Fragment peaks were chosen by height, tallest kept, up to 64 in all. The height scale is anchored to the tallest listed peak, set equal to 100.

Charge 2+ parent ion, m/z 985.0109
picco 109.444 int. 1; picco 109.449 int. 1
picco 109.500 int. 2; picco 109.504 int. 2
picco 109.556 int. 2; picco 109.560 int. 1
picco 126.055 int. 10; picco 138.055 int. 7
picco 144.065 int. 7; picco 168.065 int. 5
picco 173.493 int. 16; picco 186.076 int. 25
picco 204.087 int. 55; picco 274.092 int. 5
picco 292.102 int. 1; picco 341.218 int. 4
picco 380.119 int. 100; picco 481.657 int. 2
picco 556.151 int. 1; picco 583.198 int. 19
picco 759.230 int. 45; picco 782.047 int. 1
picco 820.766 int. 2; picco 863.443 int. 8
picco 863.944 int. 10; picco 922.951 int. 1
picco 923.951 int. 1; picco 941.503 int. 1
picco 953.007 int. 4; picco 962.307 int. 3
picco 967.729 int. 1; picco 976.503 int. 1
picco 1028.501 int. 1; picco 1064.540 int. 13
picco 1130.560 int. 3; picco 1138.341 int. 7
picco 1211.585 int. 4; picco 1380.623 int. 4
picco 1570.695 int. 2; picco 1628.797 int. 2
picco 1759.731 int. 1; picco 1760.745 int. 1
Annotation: no ion series assigned
Sequence: no reliable match

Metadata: Digest: trypsin. Measured on Orbitrap Fusion (HCD).